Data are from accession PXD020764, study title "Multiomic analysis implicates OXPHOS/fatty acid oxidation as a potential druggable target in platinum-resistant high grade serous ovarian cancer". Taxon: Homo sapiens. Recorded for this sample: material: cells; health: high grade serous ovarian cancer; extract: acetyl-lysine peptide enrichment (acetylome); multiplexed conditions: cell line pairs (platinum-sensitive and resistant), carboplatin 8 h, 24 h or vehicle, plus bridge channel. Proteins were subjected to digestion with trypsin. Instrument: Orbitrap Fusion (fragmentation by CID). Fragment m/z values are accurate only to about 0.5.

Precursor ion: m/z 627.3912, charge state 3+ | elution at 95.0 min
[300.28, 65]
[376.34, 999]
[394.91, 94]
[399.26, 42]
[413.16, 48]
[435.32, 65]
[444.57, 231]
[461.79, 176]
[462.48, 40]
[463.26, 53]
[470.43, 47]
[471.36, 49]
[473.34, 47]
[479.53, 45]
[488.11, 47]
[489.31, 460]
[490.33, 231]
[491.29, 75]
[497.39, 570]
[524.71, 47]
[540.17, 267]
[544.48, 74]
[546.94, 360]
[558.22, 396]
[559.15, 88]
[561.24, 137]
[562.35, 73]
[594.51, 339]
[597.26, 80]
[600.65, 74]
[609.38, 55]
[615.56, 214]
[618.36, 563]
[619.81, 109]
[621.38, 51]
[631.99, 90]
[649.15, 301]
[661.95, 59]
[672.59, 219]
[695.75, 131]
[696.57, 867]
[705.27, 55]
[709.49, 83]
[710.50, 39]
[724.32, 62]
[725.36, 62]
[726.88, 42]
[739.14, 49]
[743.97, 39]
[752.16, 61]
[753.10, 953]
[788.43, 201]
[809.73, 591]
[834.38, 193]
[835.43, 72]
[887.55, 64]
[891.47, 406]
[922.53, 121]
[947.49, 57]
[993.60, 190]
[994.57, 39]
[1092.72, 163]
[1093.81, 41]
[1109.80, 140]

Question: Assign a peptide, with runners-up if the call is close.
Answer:
1. (tmt)-QSLPPGLAVK(ac)ELK(tmt) 0.99

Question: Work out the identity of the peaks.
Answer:
mz,ion
376.34,y1
394.91,y4++
444.57,y5++
461.79,b7++
489.31,y2
497.39,b8++
546.94,b9++
558.22,b3
559.15,b3 M+1
618.36,y3
631.99,b10++
661.95,y10++
696.57,b11++
709.49,y11-H2O++
753.10,b12++
788.43,y4
887.55,y5
922.53,b7
993.60,b8
994.57,b8 M+1
1092.72,b9
1093.81,b9 M+1

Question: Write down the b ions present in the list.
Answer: b3, b7, b8, b9, b10, b11 and b12.

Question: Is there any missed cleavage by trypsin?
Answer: None were missed.

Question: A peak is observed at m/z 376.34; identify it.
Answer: Assignment for m/z 376.34: y1, i.e. the last residue (K), charge 1+.

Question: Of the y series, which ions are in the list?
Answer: y1, y2, y3, y4, y5 and y10.